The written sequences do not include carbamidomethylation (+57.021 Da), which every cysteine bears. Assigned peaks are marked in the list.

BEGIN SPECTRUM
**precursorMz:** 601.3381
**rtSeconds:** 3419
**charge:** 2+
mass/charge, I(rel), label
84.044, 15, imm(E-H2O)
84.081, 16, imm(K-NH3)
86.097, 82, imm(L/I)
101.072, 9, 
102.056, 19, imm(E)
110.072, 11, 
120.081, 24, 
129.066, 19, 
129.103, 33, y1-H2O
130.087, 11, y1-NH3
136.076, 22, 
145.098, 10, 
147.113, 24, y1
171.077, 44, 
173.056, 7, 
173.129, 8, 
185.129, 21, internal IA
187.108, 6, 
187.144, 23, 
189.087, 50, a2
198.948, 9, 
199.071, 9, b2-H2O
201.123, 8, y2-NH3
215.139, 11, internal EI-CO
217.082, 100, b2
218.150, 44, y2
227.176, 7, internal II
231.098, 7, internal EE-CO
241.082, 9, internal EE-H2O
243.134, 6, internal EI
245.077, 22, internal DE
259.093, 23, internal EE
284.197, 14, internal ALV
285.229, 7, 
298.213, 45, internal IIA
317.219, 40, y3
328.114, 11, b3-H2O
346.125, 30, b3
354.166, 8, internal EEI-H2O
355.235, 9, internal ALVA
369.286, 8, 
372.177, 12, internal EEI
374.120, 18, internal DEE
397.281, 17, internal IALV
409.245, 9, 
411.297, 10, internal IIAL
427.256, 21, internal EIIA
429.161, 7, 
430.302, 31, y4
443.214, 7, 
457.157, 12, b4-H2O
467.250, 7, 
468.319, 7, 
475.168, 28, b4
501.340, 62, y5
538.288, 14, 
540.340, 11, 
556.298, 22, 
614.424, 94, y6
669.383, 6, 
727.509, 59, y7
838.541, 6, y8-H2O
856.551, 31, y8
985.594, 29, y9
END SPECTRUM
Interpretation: TDEEIIALVAK (high, 99%)
Molecular formula: C53H92N12O19; Calculated mass: 1200.6602 Da; Share of listed intensity explained: 79%; Bond coverage: 9 of 10; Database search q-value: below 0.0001; Precursor neutral mass: 1200.662 Da

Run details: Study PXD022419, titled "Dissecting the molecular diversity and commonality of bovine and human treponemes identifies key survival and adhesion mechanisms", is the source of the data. Sample conditions: organism: Treponema phagedenis; material: cell pellet. For digestion, trypsin was used. The data come from Q Exactive.